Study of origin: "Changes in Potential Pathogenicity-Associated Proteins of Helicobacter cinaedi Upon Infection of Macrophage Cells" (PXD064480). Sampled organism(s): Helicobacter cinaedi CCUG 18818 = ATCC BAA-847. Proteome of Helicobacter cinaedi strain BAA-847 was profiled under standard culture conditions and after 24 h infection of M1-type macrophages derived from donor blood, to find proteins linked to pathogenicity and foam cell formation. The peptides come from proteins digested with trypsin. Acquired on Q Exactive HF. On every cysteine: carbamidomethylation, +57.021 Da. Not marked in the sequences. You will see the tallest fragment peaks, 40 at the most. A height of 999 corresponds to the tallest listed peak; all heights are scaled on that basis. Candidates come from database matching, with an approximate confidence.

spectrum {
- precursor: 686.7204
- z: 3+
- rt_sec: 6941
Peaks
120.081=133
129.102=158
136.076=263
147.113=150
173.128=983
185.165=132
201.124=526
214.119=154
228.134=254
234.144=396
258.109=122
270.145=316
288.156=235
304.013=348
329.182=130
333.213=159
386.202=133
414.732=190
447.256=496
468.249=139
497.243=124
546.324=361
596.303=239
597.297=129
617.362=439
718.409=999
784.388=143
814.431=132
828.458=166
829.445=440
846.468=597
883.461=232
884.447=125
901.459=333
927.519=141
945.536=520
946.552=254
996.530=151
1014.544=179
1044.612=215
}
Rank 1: SLSLQESGVLVVQTAVNVSK (confidence 0.99)
Modifications: none; Molecular formula: C89H156N24O31; Theoretical neutral mass: 2057.1368 Da; Intensity explained: 76%; Protein match: Large ribosomal subunit protein uL23 (rplW, A0AAI8MLD9); Species: Helicobacter cinaedi; Neutral mass: 2057.139 Da; Order not fixed by the main ion series: S1-L2, L4-V9
Fragment assignments: 129.102 (y1-H2O), 147.113 (y1), 173.128 (a2), 201.124 (b2), 214.119 (int VN), 228.134 (int VQ), 234.144 (y2), 258.109 (int QE), 270.145 (b3-H2O), 288.156 (b3), 329.182 (int SLQ), 333.213 (y3), 386.202 (int TAVN), 414.732 (y8-H2O++), 447.256 (y4), 546.324 (y5), 617.362 (y6), 718.409 (y7), 784.388 (b8-H2O), 828.458 (y8-H2O), 846.468 (y8), 901.459 (b9), 927.519 (y9-H2O), 945.536 (y9), 996.530 (b10-H2O), 1014.544 (b10), 1044.612 (y10)